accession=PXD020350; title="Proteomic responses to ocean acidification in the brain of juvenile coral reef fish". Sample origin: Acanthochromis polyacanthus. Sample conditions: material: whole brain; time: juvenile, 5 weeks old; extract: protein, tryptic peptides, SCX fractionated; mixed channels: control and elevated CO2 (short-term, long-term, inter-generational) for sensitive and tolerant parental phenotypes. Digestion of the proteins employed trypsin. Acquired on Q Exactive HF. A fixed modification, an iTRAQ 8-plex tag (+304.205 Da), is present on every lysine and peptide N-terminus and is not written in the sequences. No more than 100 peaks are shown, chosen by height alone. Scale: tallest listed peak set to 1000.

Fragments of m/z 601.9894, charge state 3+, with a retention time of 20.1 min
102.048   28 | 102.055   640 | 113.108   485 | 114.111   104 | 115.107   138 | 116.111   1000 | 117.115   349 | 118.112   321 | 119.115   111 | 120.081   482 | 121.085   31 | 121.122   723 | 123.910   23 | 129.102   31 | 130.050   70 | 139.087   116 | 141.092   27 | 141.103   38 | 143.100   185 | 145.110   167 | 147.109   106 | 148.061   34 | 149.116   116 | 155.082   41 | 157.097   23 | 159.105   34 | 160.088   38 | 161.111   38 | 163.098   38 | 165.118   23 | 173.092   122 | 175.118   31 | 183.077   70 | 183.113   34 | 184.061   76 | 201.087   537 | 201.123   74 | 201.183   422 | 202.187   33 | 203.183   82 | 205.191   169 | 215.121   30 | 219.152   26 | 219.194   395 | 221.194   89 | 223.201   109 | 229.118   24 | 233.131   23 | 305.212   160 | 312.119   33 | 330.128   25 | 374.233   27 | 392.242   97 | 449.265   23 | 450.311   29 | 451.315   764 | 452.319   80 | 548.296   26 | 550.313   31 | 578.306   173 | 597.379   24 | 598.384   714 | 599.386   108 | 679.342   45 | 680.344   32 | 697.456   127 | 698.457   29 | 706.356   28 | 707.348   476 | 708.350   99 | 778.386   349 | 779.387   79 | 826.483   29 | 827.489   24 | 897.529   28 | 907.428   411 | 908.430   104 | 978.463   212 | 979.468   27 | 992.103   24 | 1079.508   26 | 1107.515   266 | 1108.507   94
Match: SGEEAEAEVFK (0.99)
Molecular formula: C65[13C]14H126N18[15N]2O27 | Mass error: -2.7 ppm | Explained intensity: 72% | Protein match: Tubulin polymerization promoting protein (A0A3Q1HL44) | Location: 174-184 | Protein's organism: Acanthochromis polyacanthus | Precursor neutral mass: 1802.946 Da | Order not shown by the fragments: none
Peak assignments:
102.06  Imm-E
113.11  reporter ion
114.11  reporter ion
115.11  reporter ion
116.11  reporter ion
117.12  reporter ion
118.11  reporter ion
119.12  reporter ion
121.12  reporter ion
173.09  internal-EA-CO
183.08  internal-EA-H2O
201.09  internal-EA
201.12  internal-EV-CO
229.12  internal-EV
305.21  intact tag
312.12  internal-EEA-H2O
330.13  internal-EEA
392.24  b1
449.27  b2
451.32  y1
452.32  y1 13C
550.31  a3
578.31  b3
598.38  y2
599.39  y2 13C
697.46  y3
698.46  y3 13C
707.35  b4
708.35  b4 13C
778.39  b5
779.39  b5 13C
826.48  y4
827.49  y4 13C
897.53  y5
907.43  b6
908.43  b6 13C
978.46  b7
979.47  b7 13C
1079.51  a8
1107.52  b8